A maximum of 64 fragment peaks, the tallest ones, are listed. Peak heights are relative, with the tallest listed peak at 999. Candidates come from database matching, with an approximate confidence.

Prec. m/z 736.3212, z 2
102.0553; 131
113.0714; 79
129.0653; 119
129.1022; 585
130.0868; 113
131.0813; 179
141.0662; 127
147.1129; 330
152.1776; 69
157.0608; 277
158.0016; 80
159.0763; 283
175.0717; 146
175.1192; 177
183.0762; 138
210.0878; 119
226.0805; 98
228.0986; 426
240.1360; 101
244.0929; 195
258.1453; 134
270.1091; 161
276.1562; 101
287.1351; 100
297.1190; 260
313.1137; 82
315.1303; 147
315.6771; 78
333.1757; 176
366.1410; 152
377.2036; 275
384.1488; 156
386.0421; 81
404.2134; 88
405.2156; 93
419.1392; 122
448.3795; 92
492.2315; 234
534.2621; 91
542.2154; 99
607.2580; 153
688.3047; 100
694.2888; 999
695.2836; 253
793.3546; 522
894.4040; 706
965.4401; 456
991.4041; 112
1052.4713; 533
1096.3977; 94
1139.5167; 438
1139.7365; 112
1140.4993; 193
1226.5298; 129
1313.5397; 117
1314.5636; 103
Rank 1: GTSSSSATVSDDTEK [confident]
Mass error: -2.9 ppm
Species: Homo sapiens
Order not shown by the fragments: G1-T2
Labelled peaks:
Imm-E: 102.0553
y1-H2O: 129.1022
y1-NH3: 130.0868
a2: 131.0813
b2-H2O: 141.0662
y1: 147.1129
int(SS-H2O): 157.0608
b2: 159.0763
int(SS): 175.0717
b3-H2O: 228.0986
y2-H2O: 258.1453
y2: 276.1562
b4-H2O: 315.1303
y3: 377.2036
int(SDDT): 419.1392
y4: 492.2315
y5: 607.2580
y6: 694.2888
y7: 793.3546
y8: 894.4040
y9: 965.4401
y10: 1052.4713
y11: 1139.5167
y12: 1226.5298

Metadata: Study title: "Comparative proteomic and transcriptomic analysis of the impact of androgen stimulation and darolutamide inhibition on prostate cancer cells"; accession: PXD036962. Source organism: Homo sapiens. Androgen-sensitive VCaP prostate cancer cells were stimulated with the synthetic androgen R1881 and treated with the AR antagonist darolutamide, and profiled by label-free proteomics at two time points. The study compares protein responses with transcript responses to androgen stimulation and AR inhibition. The protease used was trypsin. Fragmentation was carried out by HCD, with Q Exactive Plus as the instrument.